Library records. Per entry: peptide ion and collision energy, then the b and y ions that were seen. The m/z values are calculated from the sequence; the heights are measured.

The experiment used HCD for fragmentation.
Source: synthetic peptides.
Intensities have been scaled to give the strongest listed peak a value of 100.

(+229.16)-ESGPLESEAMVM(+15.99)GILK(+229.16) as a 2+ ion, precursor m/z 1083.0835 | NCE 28
picco 359.213: 50 b1, picco 376.276: 100 y1, picco 446.245: 25 b2, picco 489.360: 62 y2, picco 503.266: 38 b3,
picco 659.465: 38 y4, picco 713.403: 25 b5, picco 806.501: 25 y5, picco 842.446: 62 b6, picco 905.569: 12 y6,
picco 1036.610: 25 y7, picco 1058.520: 38 b8, picco 1107.647: 25 y8, picco 1129.557: 25 b9, picco 1260.598: 25 b10,
picco 1323.721: 25 y10, picco 1359.666: 12 b11

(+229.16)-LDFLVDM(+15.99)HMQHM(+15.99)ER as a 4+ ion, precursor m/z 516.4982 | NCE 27
picco 175.119: 3 y1, picco 294.632: 1 y4++, picco 304.162: 2 y2, picco 343.254: 2 b1, picco 377.821: 4 y8+++,
picco 416.164: 5 y9+++, picco 424.181: 2 y6++, picco 449.186: 14 y10+++, picco 451.197: 4 y3, picco 458.281: 38 b2,
picco 486.881: 4 y11+++, picco 492.711: 12 y7++, picco 566.228: 14 y8++, picco 588.256: 5 y4, picco 605.350: 100 b3,
picco 623.742: 60 y9++, picco 673.276: 71 y10++, picco 716.314: 3 y5, picco 718.434: 40 b4, picco 729.818: 6 y11++,
picco 738.365: 1 b10++, picco 817.502: 2 b5, picco 847.355: 2 y6, picco 932.529: 2 b6

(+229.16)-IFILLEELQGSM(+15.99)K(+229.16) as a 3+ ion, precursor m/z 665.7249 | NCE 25
picco 262.159: 2 y2++, picco 305.675: 5 y3++, picco 334.186: 7 y4++, picco 343.254: 1 b1, picco 376.276: 19 y1,
picco 398.215: 23 y5++, picco 454.757: 13 y6++, picco 490.323: 2 b2, picco 519.279: 2 y7++, picco 523.311: 17 y2,
picco 583.800: 1 y8++, picco 610.343: 26 y3, picco 667.365: 100 y4, picco 716.491: 42 b4, picco 795.423: 41 y5,
picco 829.575: 43 b5, picco 908.507: 8 y6, picco 958.617: 30 b6, picco 1037.550: 4 y7, picco 1087.660: 71 b7,
picco 1166.592: 2 y8, picco 1200.744: 21 b8, picco 1328.803: 5 b9

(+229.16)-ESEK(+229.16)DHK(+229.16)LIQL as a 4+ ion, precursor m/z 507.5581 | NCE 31
picco 132.102: 6 y1, picco 260.160: 11 y2, picco 373.245: 2 y3, picco 395.549: 21 b6+++, picco 466.776: 1 b4++,
picco 486.329: 2 y4, picco 490.826: 2 y6++, picco 514.635: 51 b7+++, picco 524.290: 24 b5++, picco 552.329: 60 b8+++,
picco 590.024: 100 b9+++, picco 592.819: 4 b6++, picco 632.710: 23 b10+++, picco 843.586: 2 y5

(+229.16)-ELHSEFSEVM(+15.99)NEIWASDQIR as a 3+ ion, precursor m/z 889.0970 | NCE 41
picco 175.119: 51 y1, picco 288.203: 9 y2, picco 305.182: 53 b3++, picco 348.698: 47 b4++, picco 359.213: 65 b1,
picco 413.219: 100 b5++, picco 416.262: 86 y3, picco 472.297: 84 b2, picco 486.753: 47 b6++, picco 530.269: 22 b7++,
picco 531.289: 18 y4, picco 594.790: 39 b8++, picco 609.356: 65 b3, picco 618.321: 28 y5, picco 644.325: 9 b9++,
picco 689.358: 46 y6, picco 696.388: 29 b4, picco 825.430: 42 b5, picco 875.437: 59 y7, picco 972.499: 15 b6,
picco 988.521: 26 y8, picco 1059.531: 7 b7, picco 1117.564: 7 y9, picco 1188.573: 11 b8, picco 1231.607: 10 y10